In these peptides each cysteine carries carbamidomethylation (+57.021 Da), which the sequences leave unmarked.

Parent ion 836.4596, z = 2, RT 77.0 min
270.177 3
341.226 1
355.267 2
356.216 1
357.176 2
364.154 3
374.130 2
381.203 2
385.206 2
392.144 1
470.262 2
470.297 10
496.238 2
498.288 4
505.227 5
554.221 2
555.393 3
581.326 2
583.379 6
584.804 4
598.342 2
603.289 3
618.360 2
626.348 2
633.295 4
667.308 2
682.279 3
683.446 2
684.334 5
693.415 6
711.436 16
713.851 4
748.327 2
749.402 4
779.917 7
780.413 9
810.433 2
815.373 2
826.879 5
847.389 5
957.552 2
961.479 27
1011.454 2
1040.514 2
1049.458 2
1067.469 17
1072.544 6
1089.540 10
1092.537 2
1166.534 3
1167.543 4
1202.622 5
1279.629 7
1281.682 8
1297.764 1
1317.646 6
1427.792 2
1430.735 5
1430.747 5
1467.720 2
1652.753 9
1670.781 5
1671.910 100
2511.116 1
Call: IKLDIQPDMNLLMK, probability 99%
Modified residues: none
Elemental formula: C74H130N18O21S2
Monoisotopic mass: 1670.9099 Da
Matched intensity: 61%
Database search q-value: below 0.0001
Order not fixed by the main ion series: P7-D8, L12-K14
Ions assigned:
  355.267 b3
  357.176 internal DIQ
  470.262 internal LDIQ
  470.297 b4
  583.379 b5
  584.804 b10^2+
  618.360 y5
  683.446 a6
  684.334 internal PDMNLL
  711.436 b6
  749.402 y6
  779.917 y13^2+
  780.413 y13^2+ 13C
  961.479 y8
  1089.540 y9
  1202.622 y10
  1281.682 b11
  1317.646 y11
  1430.735 y12
  1671.910 parent

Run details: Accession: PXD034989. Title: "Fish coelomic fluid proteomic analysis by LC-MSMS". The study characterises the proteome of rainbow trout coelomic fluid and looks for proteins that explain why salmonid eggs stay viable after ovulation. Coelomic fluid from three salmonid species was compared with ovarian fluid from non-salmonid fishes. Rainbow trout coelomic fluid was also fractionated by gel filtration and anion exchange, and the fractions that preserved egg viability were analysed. The sample was digested using trypsin. MS used: timsTOF Pro.